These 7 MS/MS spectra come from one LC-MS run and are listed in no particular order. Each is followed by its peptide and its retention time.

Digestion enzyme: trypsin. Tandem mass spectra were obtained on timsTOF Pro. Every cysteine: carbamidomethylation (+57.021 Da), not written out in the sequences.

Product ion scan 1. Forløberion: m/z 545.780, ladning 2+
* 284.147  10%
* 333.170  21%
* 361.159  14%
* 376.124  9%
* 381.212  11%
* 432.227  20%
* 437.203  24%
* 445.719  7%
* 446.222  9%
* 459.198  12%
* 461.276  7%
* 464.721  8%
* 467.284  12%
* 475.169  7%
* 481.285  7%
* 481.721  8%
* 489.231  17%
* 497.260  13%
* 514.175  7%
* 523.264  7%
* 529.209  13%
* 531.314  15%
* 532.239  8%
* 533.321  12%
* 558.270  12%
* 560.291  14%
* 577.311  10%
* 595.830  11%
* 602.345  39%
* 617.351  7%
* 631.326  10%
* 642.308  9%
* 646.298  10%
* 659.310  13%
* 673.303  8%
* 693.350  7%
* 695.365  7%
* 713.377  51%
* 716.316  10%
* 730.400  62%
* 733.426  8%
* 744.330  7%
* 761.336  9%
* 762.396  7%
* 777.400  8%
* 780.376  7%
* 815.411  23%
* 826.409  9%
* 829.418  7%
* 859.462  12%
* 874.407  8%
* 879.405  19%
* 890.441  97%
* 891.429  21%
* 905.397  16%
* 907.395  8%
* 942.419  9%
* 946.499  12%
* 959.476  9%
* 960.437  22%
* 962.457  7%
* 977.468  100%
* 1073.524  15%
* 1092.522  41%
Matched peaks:
ion	m/z
y3	333.170
b3	361.159
internal SCQ	376.124
y8-NH3^2	437.203
y8^2	445.719
internal CQAV	459.198
y9^2	489.231
y5	531.314
y6	602.345
b6	659.310
y7-NH3	713.377
y7	730.400
b8	829.418
y8	890.441
y9-H2O	959.476
y9-NH3	960.437
y9	977.468
Candidates, best first:
1. LSCQAVVADK | 99%
RT: 19.7 min

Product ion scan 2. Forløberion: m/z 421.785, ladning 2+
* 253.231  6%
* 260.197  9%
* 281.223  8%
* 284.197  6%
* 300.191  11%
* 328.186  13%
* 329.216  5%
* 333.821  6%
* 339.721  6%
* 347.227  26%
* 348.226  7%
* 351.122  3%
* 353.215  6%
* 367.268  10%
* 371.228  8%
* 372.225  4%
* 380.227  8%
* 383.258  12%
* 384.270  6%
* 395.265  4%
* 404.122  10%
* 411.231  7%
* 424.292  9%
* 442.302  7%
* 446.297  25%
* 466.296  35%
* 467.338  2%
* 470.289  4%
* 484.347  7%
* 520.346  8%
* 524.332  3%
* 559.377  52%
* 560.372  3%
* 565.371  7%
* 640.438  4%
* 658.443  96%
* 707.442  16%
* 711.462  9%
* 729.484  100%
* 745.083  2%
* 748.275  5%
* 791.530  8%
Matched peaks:
ion	m/z
y2	260.197
b3	284.197
internal LVS	300.191
y3-H2O	329.216
y3	347.227
y4	446.297
y5	559.377
b6-H2O	565.371
y6-H2O	640.438
y6	658.443
y7	729.484
Candidates, best first:
1. IAVLVSLK | 99%
RT: 52.4 min

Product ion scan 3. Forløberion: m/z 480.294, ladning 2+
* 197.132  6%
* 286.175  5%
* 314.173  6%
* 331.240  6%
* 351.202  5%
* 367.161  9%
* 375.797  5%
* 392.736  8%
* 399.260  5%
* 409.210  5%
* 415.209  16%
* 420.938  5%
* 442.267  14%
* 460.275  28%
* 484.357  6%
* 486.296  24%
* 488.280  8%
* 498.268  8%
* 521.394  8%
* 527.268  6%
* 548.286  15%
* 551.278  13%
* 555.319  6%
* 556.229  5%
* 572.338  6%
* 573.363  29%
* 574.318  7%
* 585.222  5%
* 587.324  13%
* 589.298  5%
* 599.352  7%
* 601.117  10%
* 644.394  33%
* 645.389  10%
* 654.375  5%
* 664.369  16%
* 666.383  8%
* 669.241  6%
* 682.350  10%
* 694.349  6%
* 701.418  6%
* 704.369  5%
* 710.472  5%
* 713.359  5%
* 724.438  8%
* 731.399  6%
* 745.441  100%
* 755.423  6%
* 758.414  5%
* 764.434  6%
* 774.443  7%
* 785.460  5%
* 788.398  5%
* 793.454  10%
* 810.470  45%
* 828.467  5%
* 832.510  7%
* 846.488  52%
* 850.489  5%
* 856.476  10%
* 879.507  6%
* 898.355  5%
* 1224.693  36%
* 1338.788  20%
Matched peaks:
ion	m/z
internal TAI	286.175
y4-H2O	442.267
y4	460.275
y5	573.363
y6	644.394
y7	745.441
y8	846.488
Candidates, best first:
1. LTTAIEALK | 99%
RT: 40.3 min

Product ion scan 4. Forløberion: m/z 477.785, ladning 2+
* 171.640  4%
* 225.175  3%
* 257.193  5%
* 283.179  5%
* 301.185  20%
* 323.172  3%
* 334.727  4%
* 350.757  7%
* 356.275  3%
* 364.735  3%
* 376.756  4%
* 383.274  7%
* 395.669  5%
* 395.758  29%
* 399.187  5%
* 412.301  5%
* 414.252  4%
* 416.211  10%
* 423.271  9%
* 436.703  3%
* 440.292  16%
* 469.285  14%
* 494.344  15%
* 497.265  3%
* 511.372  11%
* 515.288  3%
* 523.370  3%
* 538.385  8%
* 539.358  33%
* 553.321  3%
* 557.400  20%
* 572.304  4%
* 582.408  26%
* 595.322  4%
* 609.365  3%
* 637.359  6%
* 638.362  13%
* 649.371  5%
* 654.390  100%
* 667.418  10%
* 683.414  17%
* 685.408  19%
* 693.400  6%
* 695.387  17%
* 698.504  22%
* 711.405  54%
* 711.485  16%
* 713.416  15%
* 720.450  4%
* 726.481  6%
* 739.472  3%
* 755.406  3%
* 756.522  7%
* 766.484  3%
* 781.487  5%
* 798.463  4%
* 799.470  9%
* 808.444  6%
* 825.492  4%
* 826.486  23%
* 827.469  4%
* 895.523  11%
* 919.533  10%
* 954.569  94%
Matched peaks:
ion	m/z
y3	301.185
b3	383.274
y4-NH3	399.187
a4	412.301
y4	416.211
b4-NH3	423.271
b4	440.292
precursor-NH3^2	469.285
y5-H2O	497.265
y5	515.288
b5	539.358
y6	572.304
b6-NH3	637.359
b6	654.390
a7	683.414
b7-H2O	693.400
b7	711.405
y8	798.463
precursor	954.569
Candidates, best first:
1. RILGVDGPK | 99%
RT: 20.3 min

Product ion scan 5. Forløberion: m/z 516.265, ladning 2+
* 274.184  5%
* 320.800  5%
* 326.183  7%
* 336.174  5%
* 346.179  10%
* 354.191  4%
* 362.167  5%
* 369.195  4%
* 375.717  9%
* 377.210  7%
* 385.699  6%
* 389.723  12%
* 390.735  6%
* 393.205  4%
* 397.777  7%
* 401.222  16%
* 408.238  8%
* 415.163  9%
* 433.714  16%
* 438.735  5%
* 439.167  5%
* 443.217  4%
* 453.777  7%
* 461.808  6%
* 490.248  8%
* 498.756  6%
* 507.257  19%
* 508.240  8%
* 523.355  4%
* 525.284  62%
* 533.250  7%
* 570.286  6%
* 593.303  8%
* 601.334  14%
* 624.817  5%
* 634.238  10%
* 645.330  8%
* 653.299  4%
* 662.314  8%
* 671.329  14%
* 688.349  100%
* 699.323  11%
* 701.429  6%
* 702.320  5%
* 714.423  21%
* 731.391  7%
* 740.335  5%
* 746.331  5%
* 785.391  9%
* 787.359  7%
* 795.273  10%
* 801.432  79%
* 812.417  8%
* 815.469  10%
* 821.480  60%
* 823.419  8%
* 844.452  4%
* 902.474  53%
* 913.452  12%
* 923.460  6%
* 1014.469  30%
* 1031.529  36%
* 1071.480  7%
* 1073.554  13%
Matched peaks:
ion	m/z
y2	274.184
y6^2	401.222
precursor-H2O^2	507.257
y4	525.284
y5-NH3	671.329
y5	688.349
b6-H2O	740.335
y6	801.432
y7	902.474
Candidates, best first:
1. ETLYNHVR | 98%
RT: 11.9 min

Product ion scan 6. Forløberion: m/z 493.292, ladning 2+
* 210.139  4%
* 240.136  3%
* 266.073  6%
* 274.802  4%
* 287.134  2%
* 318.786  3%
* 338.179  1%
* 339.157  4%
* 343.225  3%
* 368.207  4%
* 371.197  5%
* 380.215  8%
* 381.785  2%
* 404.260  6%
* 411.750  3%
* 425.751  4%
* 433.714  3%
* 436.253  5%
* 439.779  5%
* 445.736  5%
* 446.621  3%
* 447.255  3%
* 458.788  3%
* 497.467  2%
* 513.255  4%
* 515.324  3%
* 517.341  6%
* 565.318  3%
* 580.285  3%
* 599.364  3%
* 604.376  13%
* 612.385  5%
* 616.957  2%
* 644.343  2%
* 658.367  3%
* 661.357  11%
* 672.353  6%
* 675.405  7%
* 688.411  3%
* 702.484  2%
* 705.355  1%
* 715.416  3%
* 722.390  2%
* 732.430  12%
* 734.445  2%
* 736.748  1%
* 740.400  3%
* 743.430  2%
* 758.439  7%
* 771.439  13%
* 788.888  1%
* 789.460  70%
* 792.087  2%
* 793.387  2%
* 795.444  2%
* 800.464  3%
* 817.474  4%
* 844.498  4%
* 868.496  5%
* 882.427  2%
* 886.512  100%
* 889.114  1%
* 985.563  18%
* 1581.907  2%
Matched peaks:
ion	m/z
y3	404.260
y4	517.341
y5	604.376
y6	675.405
y7-NH3	715.416
y7	732.430
y8-H2O	771.439
y8	789.460
y9-H2O	868.496
y9	886.512
Candidates, best first:
1. VPGGASLTRK | 99%
RT: 8.3 min

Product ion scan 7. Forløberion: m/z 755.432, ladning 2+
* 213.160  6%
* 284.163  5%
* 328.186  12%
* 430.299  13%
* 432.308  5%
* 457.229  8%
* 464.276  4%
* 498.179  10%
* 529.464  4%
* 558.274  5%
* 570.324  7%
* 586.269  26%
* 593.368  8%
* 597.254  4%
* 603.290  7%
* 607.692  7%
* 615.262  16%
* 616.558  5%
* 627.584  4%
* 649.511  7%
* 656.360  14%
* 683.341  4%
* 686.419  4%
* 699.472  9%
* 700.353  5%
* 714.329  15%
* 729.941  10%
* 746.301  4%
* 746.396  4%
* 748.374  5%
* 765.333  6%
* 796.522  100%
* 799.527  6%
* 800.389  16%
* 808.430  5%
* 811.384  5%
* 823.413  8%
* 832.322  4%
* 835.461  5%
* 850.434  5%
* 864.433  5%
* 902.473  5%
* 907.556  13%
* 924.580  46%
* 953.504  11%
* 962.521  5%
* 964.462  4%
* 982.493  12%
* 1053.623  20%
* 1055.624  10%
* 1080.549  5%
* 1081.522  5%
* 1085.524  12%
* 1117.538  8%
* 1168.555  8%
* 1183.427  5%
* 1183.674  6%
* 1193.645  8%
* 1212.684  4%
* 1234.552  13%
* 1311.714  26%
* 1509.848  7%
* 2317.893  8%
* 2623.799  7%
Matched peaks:
ion	m/z
internal LV	213.160
b3	328.186
y4	430.299
b4	457.229
a5	558.274
b5	586.269
y12^2	656.360
y7	699.472
b6	714.329
y8	796.522
b7	811.384
y9-NH3	907.556
y9	924.580
b9-NH3	964.462
y10	1053.623
b10	1080.549
b11	1193.645
y12	1311.714
precursor	1509.848
Candidates, best first:
1. VVEEEQPGLVILGK | 99%
RT: 59.4 min